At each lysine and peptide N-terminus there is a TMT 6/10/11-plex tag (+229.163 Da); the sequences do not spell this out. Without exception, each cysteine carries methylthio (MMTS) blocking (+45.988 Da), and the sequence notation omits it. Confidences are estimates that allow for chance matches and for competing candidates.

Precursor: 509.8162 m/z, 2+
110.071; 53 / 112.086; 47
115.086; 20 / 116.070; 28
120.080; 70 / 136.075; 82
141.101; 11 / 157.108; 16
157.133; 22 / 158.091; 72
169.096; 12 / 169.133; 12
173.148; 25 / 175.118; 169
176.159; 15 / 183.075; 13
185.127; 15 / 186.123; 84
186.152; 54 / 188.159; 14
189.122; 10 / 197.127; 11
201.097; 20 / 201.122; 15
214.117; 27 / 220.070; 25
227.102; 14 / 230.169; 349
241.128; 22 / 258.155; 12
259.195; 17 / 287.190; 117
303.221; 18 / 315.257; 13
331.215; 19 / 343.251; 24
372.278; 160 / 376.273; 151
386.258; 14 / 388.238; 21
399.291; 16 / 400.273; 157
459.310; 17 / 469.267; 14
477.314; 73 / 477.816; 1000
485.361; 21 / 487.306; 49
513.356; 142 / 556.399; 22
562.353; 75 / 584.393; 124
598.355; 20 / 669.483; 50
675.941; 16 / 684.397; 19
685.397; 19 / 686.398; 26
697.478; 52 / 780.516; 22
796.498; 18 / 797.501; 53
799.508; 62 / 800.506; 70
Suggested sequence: GILAIM[Oxidation]R [very high]
Molecular formula: C42[13C]4H84N11[15N]O11S | Calculated mass: 1017.6208 Da | Backbone bonds with an ion: 6 of 6 | Neutral mass: 1017.618 Da | Stretches of unproven order: none
Interpreted peaks:
110.071; 53 ? / 112.086; 47 imm R-NH3
115.086; 20 ? / 116.070; 28 ?
120.080; 70 ? / 136.075; 82 ?
141.101; 11 ? / 157.108; 16 y1-H2O
157.133; 22 ? / 158.091; 72 y1-NH3
169.096; 12 ? / 169.133; 12 ?
173.148; 25 ? / 175.118; 169 y1
176.159; 15 ? / 183.075; 13 ?
185.127; 15 ? / 186.123; 84 ?
186.152; 54 ? / 188.159; 14 ?
189.122; 10 ? / 197.127; 11 ?
201.097; 20 ? / 201.122; 15 ?
214.117; 27 ? / 220.070; 25 ?
227.102; 14 ? / 230.169; 349 whole tag
241.128; 22 ? / 258.155; 12 y2-CH4SO
259.195; 17 a1 / 287.190; 117 b1
303.221; 18 ? / 315.257; 13 ?
331.215; 19 ? / 343.251; 24 ?
372.278; 160 a2 / 376.273; 151 ?
386.258; 14 ? / 388.238; 21 ?
399.291; 16 ? / 400.273; 157 b2
459.310; 17 ? / 469.267; 14 ?
477.314; 73 ? / 477.816; 1000 precursor-CH4SO²⁺
485.361; 21 a3 / 487.306; 49 ?
513.356; 142 b3 / 556.399; 22 a4
562.353; 75 ? / 584.393; 124 b4
598.355; 20 ? / 669.483; 50 a5
675.941; 16 ? / 684.397; 19 ?
685.397; 19 ? / 686.398; 26 ?
697.478; 52 b5 / 780.516; 22 b6-CH4SO
796.498; 18 ? / 797.501; 53 ?
799.508; 62 ? / 800.506; 70 ?

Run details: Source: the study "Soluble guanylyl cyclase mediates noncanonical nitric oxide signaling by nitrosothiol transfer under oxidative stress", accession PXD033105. Species in the dataset: Mus musculus and Rattus norvegicus. The protease here was trypsin. Acquired on Q Exactive HF.